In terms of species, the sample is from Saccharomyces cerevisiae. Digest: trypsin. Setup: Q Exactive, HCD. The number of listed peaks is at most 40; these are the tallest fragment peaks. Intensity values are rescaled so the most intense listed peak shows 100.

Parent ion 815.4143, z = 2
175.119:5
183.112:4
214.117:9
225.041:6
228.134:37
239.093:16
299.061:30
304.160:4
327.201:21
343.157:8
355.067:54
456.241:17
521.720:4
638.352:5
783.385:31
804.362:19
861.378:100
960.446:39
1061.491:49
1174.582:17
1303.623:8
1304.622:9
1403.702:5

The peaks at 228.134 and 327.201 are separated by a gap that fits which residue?
Peak-to-peak difference 99.067; matches valine (V), residue mass 99.068.

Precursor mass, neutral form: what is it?
Result 1628.814 Da; calc: (m/z − 1.00728) × 2.

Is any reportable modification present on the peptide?
No reportable modification.

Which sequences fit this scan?
INVELTVGGGGNSQER - firm

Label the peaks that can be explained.
861.378 -> y9, 1061.491 -> y11, 960.446 -> y10, 228.134 -> b2, 327.201 -> b3, 804.362 -> y8, 1174.582 -> y12, 456.241 -> b4, 1304.622 -> y13 13C, 214.117 -> int NV, 1303.623 -> y13, 175.119 -> y1, 304.160 -> y2

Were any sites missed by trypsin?
Missed cleavages: none.

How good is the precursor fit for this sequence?
Referenced to the computed m/z of 815.4132, the error is +1.4 ppm.

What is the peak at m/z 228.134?
The signal at m/z 228.134 corresponds to b2, namely the first 2 residues (IN), charge 1+.